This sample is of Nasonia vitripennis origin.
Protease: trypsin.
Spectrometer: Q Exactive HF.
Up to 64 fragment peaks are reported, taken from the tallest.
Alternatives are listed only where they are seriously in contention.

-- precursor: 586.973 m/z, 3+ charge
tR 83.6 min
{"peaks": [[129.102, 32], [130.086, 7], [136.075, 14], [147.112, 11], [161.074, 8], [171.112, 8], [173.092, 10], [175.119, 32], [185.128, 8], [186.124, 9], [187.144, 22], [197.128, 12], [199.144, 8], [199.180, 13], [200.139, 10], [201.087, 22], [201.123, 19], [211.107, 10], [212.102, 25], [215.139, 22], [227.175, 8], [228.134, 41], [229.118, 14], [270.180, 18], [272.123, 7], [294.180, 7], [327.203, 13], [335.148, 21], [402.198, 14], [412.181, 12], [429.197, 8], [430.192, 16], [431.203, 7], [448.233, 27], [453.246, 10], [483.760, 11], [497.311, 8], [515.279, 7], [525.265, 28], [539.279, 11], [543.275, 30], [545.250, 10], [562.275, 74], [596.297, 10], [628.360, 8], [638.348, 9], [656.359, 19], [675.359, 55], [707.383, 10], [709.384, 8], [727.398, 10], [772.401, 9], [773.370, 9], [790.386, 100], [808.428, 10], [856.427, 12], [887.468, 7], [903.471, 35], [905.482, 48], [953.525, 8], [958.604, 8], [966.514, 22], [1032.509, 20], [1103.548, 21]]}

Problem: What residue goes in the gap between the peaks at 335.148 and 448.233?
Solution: A gap of 113.085 fits leucine or isoleucine (L/I), residue mass 113.084.

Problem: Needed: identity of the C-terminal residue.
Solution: It is arginine (R).

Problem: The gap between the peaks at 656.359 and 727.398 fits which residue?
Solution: Measured gap 71.039 versus residue mass 71.037: a match to alanine (A).

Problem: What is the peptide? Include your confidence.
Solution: TGDGVLIAEIDLNLC(cam)R
ID confidence: 0.99

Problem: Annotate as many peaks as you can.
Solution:
mz,ion
175.119,y1
335.148,y2
448.233,y3
562.275,y4
675.359,y5
790.386,y6
903.471,y7
1032.509,y8
1103.548,y9
430.192,b5
543.275,b6
656.359,b7
727.398,b8
431.203,y3-NH3
545.250,y4-NH3
412.181,b5-H2O
525.265,b6-H2O
638.348,b7-H2O
709.384,b8-H2O
402.198,a5
515.279,a6
628.360,a7
173.092,internal-AE-CO
185.128,internal-IA
199.180,internal-LI-CO
200.139,internal-LN-CO
201.087,internal-AE
201.123,internal-ID-CO
227.175,internal-LI
228.134,internal-LN
229.118,internal-ID
270.180,internal-GVL
272.123,internal-DGV
429.197,internal-AEID

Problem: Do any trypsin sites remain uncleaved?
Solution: Missed sites: 0.